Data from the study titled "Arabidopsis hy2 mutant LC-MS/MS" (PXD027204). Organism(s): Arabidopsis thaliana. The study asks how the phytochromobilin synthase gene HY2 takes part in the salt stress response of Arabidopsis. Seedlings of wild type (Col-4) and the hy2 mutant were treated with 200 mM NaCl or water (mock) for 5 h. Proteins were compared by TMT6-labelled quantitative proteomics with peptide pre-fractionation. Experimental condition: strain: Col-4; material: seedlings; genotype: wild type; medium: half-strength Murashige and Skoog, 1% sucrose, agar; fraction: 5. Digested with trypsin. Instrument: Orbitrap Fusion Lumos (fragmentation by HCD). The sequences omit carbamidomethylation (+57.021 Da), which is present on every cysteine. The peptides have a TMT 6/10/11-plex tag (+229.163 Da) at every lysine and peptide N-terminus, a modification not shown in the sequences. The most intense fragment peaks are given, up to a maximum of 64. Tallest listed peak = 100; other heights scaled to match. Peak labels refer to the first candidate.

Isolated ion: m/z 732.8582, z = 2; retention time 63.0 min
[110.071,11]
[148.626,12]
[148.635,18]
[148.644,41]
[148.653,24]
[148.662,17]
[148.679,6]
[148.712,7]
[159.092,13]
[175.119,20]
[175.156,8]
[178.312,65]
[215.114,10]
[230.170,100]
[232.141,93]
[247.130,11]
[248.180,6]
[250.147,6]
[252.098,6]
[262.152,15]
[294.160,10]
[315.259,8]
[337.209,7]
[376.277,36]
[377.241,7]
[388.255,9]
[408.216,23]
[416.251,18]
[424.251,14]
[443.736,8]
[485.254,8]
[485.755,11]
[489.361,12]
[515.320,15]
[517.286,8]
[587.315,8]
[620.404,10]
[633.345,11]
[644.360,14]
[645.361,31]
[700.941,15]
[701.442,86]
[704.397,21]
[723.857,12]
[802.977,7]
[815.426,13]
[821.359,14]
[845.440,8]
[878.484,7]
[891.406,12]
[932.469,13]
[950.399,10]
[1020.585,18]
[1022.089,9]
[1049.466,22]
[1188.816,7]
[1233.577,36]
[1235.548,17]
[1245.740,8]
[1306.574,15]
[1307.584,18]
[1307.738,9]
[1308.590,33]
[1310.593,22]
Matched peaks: 175.119 y1; 232.141 y2; 821.359 y7; 950.399 y8; 1049.466 y9; 416.251 b1; 515.320 b2; 644.360 b3; 845.440 b5; 932.469 b6; 1233.577 b8; 215.114 y2-NH3; 388.255 a1; 723.857 precursor-H2O^2; 159.092 immonium W; 230.170 intact tag
Shortlist:
#1 WVESNSWDGR [firm, 99%]
Mods: only the fixed ones; Matched intensity: 34%; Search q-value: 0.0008; Measured neutral mass: 1463.702 Da; Peptide ends: one end was not made by the enzyme; Stretches of unproven order: S4-N5, W7-D8